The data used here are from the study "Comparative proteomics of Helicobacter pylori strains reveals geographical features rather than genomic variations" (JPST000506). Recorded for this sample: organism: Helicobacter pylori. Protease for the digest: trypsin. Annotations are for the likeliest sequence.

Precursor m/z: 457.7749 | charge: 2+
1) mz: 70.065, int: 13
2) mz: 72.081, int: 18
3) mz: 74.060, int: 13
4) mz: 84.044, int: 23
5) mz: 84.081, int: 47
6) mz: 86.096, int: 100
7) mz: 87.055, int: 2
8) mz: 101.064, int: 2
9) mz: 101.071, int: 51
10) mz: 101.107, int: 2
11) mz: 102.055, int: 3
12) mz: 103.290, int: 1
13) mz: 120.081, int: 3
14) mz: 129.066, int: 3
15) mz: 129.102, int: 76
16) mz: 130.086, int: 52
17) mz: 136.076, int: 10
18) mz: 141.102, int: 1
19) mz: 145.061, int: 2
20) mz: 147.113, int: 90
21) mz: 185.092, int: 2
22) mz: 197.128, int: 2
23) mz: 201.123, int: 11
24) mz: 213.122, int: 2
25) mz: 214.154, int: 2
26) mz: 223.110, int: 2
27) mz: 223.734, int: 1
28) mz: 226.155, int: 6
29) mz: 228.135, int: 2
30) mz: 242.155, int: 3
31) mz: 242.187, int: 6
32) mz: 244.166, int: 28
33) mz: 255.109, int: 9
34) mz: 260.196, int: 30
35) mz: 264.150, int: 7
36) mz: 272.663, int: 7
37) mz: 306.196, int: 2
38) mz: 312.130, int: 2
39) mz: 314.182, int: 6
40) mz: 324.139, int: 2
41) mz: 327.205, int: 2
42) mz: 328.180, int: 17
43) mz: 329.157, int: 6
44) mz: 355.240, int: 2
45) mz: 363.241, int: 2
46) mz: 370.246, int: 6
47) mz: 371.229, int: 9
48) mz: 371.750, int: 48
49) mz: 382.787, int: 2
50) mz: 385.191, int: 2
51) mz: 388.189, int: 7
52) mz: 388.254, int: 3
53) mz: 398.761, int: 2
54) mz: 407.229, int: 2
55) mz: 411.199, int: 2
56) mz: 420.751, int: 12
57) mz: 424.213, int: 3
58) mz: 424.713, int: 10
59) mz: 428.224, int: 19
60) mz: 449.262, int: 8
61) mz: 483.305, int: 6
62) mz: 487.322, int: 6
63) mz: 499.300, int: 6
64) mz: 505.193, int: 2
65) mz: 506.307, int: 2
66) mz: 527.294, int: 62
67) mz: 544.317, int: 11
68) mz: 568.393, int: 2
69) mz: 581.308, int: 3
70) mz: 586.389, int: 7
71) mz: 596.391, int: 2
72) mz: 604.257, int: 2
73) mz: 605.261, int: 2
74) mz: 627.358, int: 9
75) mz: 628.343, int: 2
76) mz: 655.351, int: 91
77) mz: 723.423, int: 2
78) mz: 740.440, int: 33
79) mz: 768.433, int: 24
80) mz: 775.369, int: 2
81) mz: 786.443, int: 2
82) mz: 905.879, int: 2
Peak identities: 86.096: imm(L/I); 655.351: b5; 147.113: y1; 129.102: y1-H2O; 527.294: b4; 130.086: y1-NH3; 101.071: imm(Q); 371.750: y6^2; 84.081: imm(K-NH3); 740.440: a6; 260.196: y2; 244.166: y4^2; 768.433: b6; 84.044: imm(Q-NH3); 428.224: b3; 72.081: imm(V); 328.180: b5^2; 371.229: y3-NH3; 627.358: a5; 449.262: p-NH3^2; 586.389: y5; 264.150: b4^2; 483.305: internal-RVVQ; 329.157: b2; 242.187: y2-H2O; 499.300: a4; 370.246: y3-H2O; 487.322: y4; 388.254: y3; 411.199: b3-NH3; 101.107: imm(K); 312.130: b2-NH3; 145.061: a1; 228.135: internal-VQ; 363.241: y6-NH3^2
Plausible peptides:
  (cam)-DRVVQIK (0.75)
  D(cam)RVVQIK (0.10)
The fragments leave the site open.
Protein: Chaperonin GroEL (groEL, A0A6F8EHP7)
Protein positions: 343-349